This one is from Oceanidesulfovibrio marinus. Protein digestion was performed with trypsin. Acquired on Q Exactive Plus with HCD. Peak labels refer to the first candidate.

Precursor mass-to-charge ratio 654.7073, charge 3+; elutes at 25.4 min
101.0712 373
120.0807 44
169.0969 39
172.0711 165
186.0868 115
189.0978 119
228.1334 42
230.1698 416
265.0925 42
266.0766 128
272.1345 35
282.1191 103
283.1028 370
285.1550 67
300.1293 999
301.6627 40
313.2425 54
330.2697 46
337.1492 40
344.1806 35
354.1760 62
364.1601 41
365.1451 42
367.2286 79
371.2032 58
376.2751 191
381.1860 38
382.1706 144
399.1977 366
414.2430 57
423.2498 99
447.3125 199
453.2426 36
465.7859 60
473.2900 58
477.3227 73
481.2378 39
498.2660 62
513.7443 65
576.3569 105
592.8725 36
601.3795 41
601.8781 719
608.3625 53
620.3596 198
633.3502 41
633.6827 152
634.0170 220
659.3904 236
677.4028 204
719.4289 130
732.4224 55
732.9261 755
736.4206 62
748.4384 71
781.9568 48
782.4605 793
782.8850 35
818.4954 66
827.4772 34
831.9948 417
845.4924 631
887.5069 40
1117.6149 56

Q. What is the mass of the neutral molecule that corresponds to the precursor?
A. 1961.100 Da. Working: subtract the proton mass 1.00728 from the m/z, then multiply by 3.

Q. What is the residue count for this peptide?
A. The peptide has 14 residues.

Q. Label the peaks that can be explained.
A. imm. Q (101.07), imm. F (120.08), internal PA (169.10), b_2 (172.07), internal GQ (186.09), internal QV (228.13), tag ion (230.17), a_3 (272.13), b_3-H2O (282.12), b_3-NH3 (283.10), internal GQV (285.16), b_3 (300.13), a_4 (371.20), y_1 (376.28), b_4-H2O (381.19), b_4-NH3 (382.17), b_4 (399.20), y_6-H2O(2+) (414.24), y_6(2+) (423.25), y_2 (447.31), internal DK[+229.1629] (473.29), b_5-NH3 (481.24), b_5 (498.27), y_3 (576.36), y_7-H2O(2+) (592.87), y_7(2+) (601.88), internal FDK[+229.1629] (620.36), y_8(2+) (659.39), y_4 (677.40), internal VFDK[+229.1629] (719.43), y_9(2+) (732.93), y_5 (748.44), y_10(2+) (782.46), y_6-H2O (827.48), y_11(2+) (831.99), y_6 (845.49), y_12-NH3(2+) (887.51), b_8 (1117.61)

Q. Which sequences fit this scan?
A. NGQVVFDK[+229.1629]PATEAK[+229.1629] [confident, 99%]

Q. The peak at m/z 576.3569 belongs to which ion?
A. m/z 576.3569 is y_3: the last 3 residues (EAK), charge 1+.

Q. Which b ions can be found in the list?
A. b2, b3, b4, b5 and b8.